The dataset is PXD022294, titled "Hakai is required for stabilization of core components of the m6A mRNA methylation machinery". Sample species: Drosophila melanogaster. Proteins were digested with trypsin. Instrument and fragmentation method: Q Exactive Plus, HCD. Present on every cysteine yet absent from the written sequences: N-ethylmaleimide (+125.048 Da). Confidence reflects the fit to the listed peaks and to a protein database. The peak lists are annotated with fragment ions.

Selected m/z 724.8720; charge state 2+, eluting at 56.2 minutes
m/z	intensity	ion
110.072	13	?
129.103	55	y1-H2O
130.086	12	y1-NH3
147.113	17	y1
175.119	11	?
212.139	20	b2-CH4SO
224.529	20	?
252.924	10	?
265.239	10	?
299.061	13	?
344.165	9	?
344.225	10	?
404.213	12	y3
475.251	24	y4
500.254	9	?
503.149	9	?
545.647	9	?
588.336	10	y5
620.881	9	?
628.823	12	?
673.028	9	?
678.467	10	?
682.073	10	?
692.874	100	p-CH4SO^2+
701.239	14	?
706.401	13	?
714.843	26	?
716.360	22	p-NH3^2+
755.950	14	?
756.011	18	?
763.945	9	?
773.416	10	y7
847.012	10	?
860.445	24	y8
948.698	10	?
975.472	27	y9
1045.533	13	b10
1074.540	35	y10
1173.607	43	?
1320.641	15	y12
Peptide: KM(ox)VVDSNALAQEK
Match probability: 0.99
Molecular formula: C60H105N17O22S
Neutral mass: 1447.729 Da